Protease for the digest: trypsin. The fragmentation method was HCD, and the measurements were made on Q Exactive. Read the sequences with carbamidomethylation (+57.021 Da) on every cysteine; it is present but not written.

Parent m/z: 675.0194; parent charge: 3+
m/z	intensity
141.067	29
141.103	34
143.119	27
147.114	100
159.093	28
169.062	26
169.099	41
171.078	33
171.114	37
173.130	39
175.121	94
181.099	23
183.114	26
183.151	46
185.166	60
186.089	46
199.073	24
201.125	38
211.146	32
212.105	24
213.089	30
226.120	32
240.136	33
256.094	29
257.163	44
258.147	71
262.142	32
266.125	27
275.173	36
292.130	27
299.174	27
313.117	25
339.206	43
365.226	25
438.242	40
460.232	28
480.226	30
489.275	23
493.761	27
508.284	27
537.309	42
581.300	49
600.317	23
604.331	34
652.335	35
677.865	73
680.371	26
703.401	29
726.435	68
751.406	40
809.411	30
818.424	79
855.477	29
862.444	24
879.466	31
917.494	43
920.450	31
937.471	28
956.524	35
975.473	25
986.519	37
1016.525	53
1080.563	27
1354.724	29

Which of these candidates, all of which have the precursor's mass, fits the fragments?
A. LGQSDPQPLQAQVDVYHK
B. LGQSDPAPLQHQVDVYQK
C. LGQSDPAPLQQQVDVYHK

Answer: B (LGQSDPAPLQHQVDVYQK). The matched b and y ions number 3 for A, 12 for B and 7 for C.

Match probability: 0.99
Labelled peaks:
mz,ion
143.119,a2
147.114,y1
171.114,b2
257.163,y2-H2O
258.147,y2-NH3
275.173,y2
299.174,b3
339.206,int PLQ
438.242,y3
480.226,int HQVD
537.309,y4
652.335,y5
677.865,y11 2+
751.406,y6
862.444,b9-NH3
879.466,b9
1016.525,y8
1354.724,y11